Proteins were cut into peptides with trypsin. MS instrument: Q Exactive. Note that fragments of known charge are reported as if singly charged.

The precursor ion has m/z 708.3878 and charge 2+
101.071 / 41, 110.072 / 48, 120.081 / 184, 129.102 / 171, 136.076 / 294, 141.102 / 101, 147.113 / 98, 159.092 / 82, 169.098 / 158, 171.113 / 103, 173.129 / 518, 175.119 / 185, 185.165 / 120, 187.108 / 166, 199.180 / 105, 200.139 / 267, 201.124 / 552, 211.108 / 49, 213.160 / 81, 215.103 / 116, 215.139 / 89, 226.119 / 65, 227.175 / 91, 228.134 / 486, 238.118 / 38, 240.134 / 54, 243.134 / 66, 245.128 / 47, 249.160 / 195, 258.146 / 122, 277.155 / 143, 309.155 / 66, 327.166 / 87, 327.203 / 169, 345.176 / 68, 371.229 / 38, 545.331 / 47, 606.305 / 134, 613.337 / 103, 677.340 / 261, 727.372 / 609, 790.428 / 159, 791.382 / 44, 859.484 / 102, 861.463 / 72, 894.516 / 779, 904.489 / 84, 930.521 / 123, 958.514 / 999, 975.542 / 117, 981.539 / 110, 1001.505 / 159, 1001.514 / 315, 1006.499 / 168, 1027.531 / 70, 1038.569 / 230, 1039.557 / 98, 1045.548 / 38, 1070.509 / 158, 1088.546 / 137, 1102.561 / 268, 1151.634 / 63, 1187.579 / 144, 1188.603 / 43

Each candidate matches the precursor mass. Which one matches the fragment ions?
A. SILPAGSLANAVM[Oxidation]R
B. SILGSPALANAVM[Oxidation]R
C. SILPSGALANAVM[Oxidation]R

SILGSPALANAVM[Oxidation]R, option B.

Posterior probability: 0.99
Assigned peaks: {"y9": 958.514, "y9-CH4SO": 894.516, "b2": 201.124, "a2": 173.129, "y11": 1102.561, "y6": 677.340, "y11-CH4SO": 1038.569, "y1": 175.119, "y7": 790.428, "y5": 606.305, "int. LGS": 258.146, "y8": 861.463, "y10-H2O": 1027.531, "int. LGS-H2O": 240.134, "y10": 1045.548, "b4": 371.229}